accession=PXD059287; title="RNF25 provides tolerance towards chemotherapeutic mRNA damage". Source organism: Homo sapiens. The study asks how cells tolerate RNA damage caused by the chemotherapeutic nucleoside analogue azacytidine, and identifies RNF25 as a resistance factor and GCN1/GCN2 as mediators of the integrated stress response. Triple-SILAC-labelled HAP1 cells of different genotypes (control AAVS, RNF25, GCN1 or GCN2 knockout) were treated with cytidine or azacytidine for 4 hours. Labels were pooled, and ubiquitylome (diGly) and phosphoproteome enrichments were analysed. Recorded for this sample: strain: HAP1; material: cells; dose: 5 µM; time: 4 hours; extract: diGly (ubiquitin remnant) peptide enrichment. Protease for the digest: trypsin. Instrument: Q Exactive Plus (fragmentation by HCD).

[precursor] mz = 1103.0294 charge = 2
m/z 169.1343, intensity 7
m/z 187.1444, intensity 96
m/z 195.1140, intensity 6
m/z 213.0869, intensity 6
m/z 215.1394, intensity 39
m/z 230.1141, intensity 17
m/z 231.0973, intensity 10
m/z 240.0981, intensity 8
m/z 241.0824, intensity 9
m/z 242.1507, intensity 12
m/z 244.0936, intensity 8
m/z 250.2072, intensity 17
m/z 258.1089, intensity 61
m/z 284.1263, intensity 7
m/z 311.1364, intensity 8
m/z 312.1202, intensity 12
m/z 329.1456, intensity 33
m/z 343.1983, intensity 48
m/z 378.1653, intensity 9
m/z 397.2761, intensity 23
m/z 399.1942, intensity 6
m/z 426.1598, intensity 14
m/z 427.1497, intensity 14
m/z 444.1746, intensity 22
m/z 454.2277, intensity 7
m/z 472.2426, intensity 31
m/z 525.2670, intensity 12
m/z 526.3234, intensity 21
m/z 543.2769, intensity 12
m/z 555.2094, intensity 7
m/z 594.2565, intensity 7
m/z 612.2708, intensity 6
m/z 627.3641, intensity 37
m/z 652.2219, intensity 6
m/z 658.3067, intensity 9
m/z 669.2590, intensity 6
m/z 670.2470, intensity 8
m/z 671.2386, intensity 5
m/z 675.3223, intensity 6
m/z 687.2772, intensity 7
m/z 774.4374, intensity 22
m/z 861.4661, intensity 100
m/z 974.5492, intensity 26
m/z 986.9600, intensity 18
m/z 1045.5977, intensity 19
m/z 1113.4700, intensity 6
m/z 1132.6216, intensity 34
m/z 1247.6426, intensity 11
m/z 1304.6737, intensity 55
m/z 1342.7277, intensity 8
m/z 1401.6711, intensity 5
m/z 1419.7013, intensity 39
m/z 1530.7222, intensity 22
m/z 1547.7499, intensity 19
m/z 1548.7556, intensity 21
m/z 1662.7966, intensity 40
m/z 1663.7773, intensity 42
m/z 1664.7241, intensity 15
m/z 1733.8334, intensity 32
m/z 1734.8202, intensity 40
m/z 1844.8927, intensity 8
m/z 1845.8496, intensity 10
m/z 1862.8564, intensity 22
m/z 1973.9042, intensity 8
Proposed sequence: TIQEADQDGDSAISFTEFVK(+4)
How sure: confident, 99%
Competing matches: n/a
PTMs: a SILAC label on K20 | Molecular formula: C95H141[2H]4N23O37 | Bonds covered: 17 of 19 | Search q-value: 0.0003 | Organism: Homo sapiens | Measured neutral mass: 2204.044 Da
Fragment annotation: 861.47 y7, 187.14 a2, 258.11 int(QE), 1304.67 y12, 343.20 b3, 1662.80 y15, 215.14 b2, 1419.70 y13, 627.36 y5, 1132.62 y10, 329.15 int(QEA), 1733.83 y16, 472.24 b4, 974.55 y8, 397.28 y3, 774.44 y6, 1862.86 y17, 444.17 int(QEAD), 1530.72 y14-NH3, 1548.76 y14 iso1, 526.32 y4, 1547.75 y14, 1045.60 y9, 986.96 y18-H2O^2, 250.21 y2, 230.11 int(QE-CO), 525.27 b5-H2O, 543.28 b5, 242.15 int(IQ), 1247.64 y11, 231.10 int(TE), 1845.85 y17-NH3, 378.17 int(FTE), 658.31 b6, 244.09 int(DQ), 1973.90 y18-NH3, 240.10 int(QE-H2O), 311.14 int(QEA-H2O), 454.23 b4-H2O, 213.09 int(TE-H2O), 1401.67 y13-H2O